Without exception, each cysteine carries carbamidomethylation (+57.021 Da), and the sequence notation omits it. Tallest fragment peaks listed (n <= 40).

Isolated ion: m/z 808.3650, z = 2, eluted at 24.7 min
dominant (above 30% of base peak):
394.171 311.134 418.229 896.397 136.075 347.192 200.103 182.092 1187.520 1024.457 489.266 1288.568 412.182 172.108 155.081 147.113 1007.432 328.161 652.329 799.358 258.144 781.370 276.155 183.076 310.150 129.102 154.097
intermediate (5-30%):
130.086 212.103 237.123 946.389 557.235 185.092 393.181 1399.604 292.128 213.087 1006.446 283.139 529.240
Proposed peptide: QAQTYQDEYAAAEK - 99%
Molecular formula: C69H102N18O27
Calculated monoisotopic mass: 1614.7162 Da
Mass error: -0.5 ppm
Share of listed intensity explained: 82%
Bonds covered: 12 of 13
Source protein: 60S ribosomal protein L7 (PTTT1_LOCUS23247, A0A8J9T5X0)
Protein positions: 42-55
Neutral mass: 1614.715 Da
Residues the ladder does not order: Q1-A2
Peaks accounted for: 129.102 is y(1)-H2O, 130.086 is y(1)-NH3, 136.075 is Y immonium, 147.113 is y(1), 172.108 is a(2), 182.092 is b(2)-H2O, 183.076 is b(2)-NH3, 200.103 is b(2), 258.144 is y(2)-H2O, 276.155 is y(2), 292.128 is int(YQ), 310.150 is b(3)-H2O, 311.134 is b(3)-NH3, 328.161 is b(3), 347.192 is y(3), 412.182 is b(4)-NH3, 418.229 is y(4), 489.266 is y(5), 652.329 is y(6), 781.370 is y(7), 799.358 is parent-H2O²⁺, 896.397 is y(8), 946.389 is b(8)-H2O, 1006.446 is y(9)-H2O, 1007.432 is y(9)-NH3, 1024.457 is y(9), 1187.520 is y(10), 1288.568 is y(11), 1399.604 is y(12)-NH3

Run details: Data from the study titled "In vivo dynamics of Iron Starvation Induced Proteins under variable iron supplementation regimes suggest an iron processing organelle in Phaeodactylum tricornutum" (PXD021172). The sample comes from Phaeodactylum tricornutum. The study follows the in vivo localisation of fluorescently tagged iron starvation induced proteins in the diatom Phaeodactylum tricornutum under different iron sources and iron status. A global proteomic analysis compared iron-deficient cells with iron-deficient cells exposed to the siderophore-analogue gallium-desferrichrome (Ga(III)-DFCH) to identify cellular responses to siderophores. Conditions of this sample: material: cells. The protein sample was treated with trypsin for digestion. Source instrument: Q Exactive Plus.